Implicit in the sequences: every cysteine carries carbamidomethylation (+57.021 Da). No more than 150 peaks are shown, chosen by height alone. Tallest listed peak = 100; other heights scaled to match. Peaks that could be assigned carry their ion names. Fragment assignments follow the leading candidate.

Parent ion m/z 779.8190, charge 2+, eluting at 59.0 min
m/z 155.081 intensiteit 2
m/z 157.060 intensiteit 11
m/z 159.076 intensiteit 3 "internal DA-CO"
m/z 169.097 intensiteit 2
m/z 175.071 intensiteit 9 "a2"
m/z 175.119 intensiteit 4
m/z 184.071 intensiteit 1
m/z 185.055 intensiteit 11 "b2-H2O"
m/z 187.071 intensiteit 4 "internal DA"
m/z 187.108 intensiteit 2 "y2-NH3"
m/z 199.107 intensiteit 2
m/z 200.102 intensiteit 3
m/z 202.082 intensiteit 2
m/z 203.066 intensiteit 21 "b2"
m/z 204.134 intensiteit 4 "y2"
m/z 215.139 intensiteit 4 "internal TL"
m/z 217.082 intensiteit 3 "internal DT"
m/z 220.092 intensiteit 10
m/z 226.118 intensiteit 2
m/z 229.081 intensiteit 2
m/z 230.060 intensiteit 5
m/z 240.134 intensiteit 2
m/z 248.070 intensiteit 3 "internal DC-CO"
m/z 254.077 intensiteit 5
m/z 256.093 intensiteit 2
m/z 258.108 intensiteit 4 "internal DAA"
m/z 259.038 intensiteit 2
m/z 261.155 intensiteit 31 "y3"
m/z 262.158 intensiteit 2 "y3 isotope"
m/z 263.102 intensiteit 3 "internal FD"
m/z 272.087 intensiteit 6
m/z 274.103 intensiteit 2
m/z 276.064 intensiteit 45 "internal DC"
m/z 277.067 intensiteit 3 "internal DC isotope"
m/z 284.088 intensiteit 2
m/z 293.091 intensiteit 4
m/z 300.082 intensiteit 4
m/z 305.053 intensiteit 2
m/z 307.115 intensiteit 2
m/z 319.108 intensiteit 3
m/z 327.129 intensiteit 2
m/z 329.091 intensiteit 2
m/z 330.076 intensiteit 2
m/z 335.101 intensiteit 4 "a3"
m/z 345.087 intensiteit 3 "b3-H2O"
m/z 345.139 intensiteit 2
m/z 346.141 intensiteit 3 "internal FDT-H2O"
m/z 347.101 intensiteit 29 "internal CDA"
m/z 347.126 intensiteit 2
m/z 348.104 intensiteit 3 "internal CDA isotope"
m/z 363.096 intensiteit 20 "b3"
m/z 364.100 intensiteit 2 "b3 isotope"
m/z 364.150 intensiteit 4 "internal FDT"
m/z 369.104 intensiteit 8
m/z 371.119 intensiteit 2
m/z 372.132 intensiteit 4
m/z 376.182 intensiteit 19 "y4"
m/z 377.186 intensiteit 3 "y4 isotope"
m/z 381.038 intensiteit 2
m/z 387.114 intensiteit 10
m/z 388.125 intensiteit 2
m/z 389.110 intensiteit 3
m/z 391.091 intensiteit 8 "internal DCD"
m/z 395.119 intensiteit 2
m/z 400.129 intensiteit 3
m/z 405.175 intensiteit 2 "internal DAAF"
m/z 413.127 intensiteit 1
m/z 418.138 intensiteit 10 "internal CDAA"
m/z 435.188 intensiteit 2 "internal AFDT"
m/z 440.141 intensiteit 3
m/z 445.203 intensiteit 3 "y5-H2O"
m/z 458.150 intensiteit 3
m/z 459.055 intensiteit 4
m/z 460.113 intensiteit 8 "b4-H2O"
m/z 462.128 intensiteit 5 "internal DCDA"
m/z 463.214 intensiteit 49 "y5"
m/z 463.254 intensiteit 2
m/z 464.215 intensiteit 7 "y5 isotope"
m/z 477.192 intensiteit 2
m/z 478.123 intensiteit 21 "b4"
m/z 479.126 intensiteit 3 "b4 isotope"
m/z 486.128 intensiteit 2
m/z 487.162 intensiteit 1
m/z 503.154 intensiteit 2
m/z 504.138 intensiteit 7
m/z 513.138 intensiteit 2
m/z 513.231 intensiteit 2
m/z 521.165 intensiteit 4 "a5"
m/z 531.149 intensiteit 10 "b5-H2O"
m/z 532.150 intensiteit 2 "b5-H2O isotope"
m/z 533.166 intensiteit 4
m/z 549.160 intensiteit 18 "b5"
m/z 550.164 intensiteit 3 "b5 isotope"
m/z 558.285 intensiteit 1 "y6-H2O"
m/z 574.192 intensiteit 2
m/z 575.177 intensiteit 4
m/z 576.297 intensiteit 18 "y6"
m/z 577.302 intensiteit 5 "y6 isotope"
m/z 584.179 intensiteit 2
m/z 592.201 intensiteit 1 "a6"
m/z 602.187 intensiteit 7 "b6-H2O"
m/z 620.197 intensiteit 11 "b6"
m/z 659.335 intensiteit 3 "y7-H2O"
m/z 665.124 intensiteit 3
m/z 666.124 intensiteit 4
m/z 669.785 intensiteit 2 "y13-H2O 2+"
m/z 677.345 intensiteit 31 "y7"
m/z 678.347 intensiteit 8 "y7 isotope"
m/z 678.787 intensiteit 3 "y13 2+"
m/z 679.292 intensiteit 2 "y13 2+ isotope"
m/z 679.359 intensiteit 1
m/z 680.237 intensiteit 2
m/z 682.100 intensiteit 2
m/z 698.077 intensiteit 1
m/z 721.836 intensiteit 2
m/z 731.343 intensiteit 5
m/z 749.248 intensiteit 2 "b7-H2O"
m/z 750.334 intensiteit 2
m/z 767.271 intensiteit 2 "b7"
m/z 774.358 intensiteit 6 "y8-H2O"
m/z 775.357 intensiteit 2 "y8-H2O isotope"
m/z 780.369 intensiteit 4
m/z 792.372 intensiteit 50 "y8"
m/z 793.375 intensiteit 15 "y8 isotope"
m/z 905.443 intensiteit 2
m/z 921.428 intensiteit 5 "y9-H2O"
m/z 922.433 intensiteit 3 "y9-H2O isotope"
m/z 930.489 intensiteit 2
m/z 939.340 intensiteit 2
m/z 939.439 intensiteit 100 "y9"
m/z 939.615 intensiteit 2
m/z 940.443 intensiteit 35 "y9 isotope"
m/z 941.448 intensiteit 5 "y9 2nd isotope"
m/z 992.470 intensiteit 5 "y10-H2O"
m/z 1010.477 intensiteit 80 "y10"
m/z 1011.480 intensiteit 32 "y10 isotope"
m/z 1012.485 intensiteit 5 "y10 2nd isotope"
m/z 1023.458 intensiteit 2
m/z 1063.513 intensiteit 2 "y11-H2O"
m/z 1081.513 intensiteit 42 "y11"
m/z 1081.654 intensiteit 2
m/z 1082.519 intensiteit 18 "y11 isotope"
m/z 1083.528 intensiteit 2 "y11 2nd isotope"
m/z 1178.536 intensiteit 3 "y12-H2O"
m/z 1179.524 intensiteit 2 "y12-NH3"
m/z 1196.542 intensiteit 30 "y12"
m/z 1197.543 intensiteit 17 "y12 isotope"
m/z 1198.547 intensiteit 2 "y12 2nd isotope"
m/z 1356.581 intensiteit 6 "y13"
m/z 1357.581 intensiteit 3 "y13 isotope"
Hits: {"SDCDAAFDTLSDGGK": 0.99}
Modified residues: only the fixed ones
Molecular formula: C62H95N17O28S
Matched intensity: 83%
Order not fixed by the main ion series: S1-D2, G14-K15

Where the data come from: Species in the dataset: Homo sapiens and Doryteuthis pealeii. Digestion enzyme: trypsin. Acquisition details: instrument Orbitrap Exploris 480, fragmentation HCD.